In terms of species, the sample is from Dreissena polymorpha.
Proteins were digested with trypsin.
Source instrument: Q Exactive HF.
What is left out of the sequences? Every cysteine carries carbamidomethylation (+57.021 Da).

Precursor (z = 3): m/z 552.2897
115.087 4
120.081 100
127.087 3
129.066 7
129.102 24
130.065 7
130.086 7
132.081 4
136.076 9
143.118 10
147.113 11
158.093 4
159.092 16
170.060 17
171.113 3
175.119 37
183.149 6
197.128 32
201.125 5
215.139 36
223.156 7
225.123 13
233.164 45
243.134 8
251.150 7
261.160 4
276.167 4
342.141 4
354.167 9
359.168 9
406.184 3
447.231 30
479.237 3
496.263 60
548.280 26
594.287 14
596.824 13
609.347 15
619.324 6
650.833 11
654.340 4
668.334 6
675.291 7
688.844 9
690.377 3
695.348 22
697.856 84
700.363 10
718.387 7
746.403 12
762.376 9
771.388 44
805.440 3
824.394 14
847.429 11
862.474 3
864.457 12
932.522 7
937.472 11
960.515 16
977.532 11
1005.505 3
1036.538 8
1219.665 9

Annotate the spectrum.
[(120.081, "Imm-F"), (158.093, "y1-NH3"), (175.119, "y1"), (215.139, "internal-LE-CO"), (225.123, "internal-LE-H2O"), (233.164, "a2"), (243.134, "internal-LE"), (261.160, "b2"), (359.168, "internal-SDR"), (447.231, "y4"), (548.280, "y5"), (596.824, "y10 2+"), (619.324, "b5"), (654.340, "y11 2+"), (668.334, "b12-NH3 2+"), (688.844, "y12-H2O 2+"), (695.348, "y6"), (697.856, "y12 2+"), (718.387, "b6"), (762.376, "y13-H2O 2+"), (771.388, "y13 2+"), (824.394, "y7"), (932.522, "a8"), (937.472, "y8"), (960.515, "b8"), (1036.538, "y9")]

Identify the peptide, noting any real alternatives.
LFSDRVLEFTGSQR
Confidence: almost certain, 99%

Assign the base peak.
The m/z 120.081 peak is Imm-F, meaning the immonium ion of phenylalanine.

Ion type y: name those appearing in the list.
y1, y4, y5, y6, y7, y8, y9, y10, y11, y12 and y13.